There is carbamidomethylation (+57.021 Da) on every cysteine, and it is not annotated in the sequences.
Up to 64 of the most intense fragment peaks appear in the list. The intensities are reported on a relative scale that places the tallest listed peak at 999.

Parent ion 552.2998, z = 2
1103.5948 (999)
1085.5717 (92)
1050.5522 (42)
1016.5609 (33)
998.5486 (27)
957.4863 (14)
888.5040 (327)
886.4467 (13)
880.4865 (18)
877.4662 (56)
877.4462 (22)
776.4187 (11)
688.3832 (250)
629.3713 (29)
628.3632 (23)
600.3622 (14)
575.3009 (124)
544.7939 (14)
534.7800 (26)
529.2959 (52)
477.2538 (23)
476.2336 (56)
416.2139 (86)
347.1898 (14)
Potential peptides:
1. SQK(lac)LVEEAK, probability 75%
2. anything else, probability 25%
Neutral mass: 1102.585 Da
Annotation:
y3: 347.1898
b3: 416.2139
y4: 476.2336
b4: 529.2959
y5: 575.3009
b5: 628.3632
y6: 688.3832
b7: 886.4467
y7: 888.5040
b8: 957.4863
y8-H2O: 998.5486
y8: 1016.5609
precursor: 1103.5948

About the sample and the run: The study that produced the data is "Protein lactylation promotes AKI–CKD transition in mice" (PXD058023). Source species: Mus musculus. Sample details: material: kidney. Enzymatic digestion was performed using trypsin. Instrument | timsTOF Pro. Peaks come from MaxQuant's processed lists, in which most multiply charged fragments are given as 1+.